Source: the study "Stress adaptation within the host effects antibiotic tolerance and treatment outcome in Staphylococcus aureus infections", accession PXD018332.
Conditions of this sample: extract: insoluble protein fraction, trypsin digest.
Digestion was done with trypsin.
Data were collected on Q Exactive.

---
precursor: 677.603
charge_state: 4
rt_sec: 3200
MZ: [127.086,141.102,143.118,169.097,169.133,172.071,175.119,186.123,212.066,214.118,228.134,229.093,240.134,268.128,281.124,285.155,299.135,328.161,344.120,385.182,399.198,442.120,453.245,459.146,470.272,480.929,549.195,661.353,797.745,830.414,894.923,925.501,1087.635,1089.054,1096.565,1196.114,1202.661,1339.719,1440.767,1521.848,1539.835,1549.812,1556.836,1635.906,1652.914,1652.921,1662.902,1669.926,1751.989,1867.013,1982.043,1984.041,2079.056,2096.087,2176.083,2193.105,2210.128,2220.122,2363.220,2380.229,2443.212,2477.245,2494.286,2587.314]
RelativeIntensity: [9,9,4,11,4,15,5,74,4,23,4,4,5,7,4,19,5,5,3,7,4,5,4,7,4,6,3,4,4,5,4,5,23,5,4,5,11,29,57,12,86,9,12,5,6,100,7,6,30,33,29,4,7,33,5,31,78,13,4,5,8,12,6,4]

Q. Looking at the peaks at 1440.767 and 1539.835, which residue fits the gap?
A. Observed difference: 99.068. Matching residue: valine (V). Residue mass: 99.068.

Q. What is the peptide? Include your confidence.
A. NVNGINNDDVIVTHDAVRPFLTQR, 0.99

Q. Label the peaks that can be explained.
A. 172.07 internal-NG | 175.12 y1 | 186.12 a2 | 214.12 b2 | 228.13 internal-IN | 229.09 internal-NN | 285.16 internal-NGI | 328.16 b3 | 344.12 internal-NND | 385.18 b4 | 399.20 internal-NGIN | 459.15 internal-NNDD | 480.93 y12+++ | 661.35 y17+++ | 925.50 y16-NH3++ | 1087.64 y9 | 1096.57 y19-H2O++ | 1202.66 y10 | 1339.72 y11 | 1440.77 y12 | 1539.84 y13 | 1635.91 y14-NH3 | 1652.92 y14 | 1751.99 y15 | 1867.01 y16 | 1982.04 y17 | 2079.06 y18-NH3 | 2096.09 y18 | 2193.11 y19-NH3 | 2210.13 y19 | 2363.22 y21-NH3 | 2380.23 y21 | 2477.25 y22-NH3 | 2494.29 y22

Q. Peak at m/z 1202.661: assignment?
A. What appears at m/z 1202.661 is y10, namely the last 10 residues (DAVRPFLTQR), charge 1+.

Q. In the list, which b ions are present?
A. b2, b3 and b4.

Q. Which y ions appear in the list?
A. y1, y9, y10, y11, y12, y13, y14, y15, y16, y17, y18, y19, y21 and y22.

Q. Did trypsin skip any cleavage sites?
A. Missed cleavages: none.